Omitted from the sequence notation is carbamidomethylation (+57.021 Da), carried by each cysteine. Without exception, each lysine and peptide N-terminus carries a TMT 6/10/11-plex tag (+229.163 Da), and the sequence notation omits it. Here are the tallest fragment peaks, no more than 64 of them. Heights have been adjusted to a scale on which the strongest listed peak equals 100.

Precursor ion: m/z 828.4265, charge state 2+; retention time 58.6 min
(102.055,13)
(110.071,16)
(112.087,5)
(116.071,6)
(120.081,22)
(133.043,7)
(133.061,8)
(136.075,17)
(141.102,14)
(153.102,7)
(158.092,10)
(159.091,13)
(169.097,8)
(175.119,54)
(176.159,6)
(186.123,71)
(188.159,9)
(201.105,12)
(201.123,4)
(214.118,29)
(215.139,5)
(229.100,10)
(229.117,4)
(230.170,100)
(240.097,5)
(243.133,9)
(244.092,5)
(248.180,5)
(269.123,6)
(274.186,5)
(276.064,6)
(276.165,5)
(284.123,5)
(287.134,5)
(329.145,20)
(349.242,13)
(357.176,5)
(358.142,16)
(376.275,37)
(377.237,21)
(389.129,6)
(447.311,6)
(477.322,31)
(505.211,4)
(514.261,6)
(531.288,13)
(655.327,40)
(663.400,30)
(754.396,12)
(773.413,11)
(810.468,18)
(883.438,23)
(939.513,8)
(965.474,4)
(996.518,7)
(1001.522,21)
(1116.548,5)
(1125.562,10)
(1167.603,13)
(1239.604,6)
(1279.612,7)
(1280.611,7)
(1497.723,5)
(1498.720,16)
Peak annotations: 102.055 = immonium E | 112.087 = immonium R-NH3 | 120.081 = immonium F | 136.075 = immonium Y | 158.092 = y1-NH3 | 175.119 = y1 | 230.170 = cleaved tag | 287.134 = y2-NH3 | 349.242 = a1 | 357.176 = internal LEN | 377.237 = b1 | 514.261 = y4-NH3 | 531.288 = y4 | 655.327 = b3 | 754.396 = b4 | 773.413 = y6 | 883.438 = b5 | 996.518 = b6 | 1001.522 = y8 | 1116.548 = y9 | 1125.562 = b7 | 1239.604 = b8 | 1279.612 = y10 | 1280.611 = y10 iso1
Candidates:
1. FYDVELENLER, 99%
Share of listed intensity explained: 47%
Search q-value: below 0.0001
Protein match: Serine/threonine-protein kinase 10 (Stk10, O55098)
Organism: Mus musculus
Neutral mass: 1654.838 Da
Stretches of unproven order: L9-E10

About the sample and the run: The sample material stems from Mus musculus. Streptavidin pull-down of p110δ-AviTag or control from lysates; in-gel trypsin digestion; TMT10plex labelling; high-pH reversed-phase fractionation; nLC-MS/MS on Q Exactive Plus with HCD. Proteins were digested with trypsin. How were the spectra acquired? On Q Exactive Plus, using HCD.